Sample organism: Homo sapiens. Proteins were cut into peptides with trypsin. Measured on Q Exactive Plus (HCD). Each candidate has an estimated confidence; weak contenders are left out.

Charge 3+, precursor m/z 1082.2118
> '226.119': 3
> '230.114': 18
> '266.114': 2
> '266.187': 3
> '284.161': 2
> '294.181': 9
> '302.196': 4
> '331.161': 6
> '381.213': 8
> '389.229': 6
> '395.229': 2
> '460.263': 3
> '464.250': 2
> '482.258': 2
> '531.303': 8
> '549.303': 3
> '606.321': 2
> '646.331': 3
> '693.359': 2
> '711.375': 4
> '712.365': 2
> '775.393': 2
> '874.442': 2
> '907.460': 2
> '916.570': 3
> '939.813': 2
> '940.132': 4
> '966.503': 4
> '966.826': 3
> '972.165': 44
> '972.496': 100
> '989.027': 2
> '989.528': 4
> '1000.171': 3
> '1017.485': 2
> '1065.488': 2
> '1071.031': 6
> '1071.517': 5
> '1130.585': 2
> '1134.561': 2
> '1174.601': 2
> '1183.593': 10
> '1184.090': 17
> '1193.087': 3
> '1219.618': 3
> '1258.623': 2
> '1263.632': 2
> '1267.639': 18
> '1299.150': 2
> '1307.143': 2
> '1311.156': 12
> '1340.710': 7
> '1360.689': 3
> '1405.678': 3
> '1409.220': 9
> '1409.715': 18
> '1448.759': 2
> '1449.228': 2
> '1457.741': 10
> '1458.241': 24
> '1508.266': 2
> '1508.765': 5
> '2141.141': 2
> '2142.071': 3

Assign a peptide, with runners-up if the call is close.
TQTPPVSPAPQPTEER(+10.01)LPSSPVYEDAASFK(+8.01)
Reliability: 0.98

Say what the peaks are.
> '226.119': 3 ?
> '230.114': 18 b2
> '266.114': 2 ?
> '266.187': 3 ?
> '284.161': 2 int PVS
> '294.181': 9 int PPV
> '302.196': 4 y2
> '331.161': 6 b3
> '381.213': 8 int PPVS
> '389.229': 6 y3
> '395.229': 2 int TPPV
> '460.263': 3 y4
> '464.250': 2 ?
> '482.258': 2 ?
> '531.303': 8 y5
> '549.303': 3 int PPVSPA
> '606.321': 2 b6-H2O
> '646.331': 3 y6
> '693.359': 2 b7-H2O
> '711.375': 4 b7
> '712.365': 2 ?
> '775.393': 2 ?
> '874.442': 2 ?
> '907.460': 2 y16++
> '916.570': 3 ?
> '939.813': 2 ?
> '940.132': 4 ?
> '966.503': 4 ?
> '966.826': 3 ?
> '972.165': 44 y27+++
> '972.496': 100 y27+++ isotope
> '989.027': 2 ?
> '989.528': 4 ?
> '1000.171': 3 ?
> '1017.485': 2 ?
> '1065.488': 2 ?
> '1071.031': 6 y19++
> '1071.517': 5 ?
> '1130.585': 2 ?
> '1134.561': 2 y10
> '1174.601': 2 ?
> '1183.593': 10 y21++
> '1184.090': 17 y21++ isotope
> '1193.087': 3 ?
> '1219.618': 3 ?
> '1258.623': 2 y23-H2O++
> '1263.632': 2 ?
> '1267.639': 18 y23++
> '1299.150': 2 ?
> '1307.143': 2 ?
> '1311.156': 12 y24++
> '1340.710': 7 ?
> '1360.689': 3 y25++
> '1405.678': 3 y13
> '1409.220': 9 y26++
> '1409.715': 18 y26++ isotope
> '1448.759': 2 ?
> '1449.228': 2 y27-NH3++
> '1457.741': 10 y27++
> '1458.241': 24 y27++ isotope
> '1508.266': 2 y28++
> '1508.765': 5 y28++ isotope
> '2141.141': 2 ?
> '2142.071': 3 ?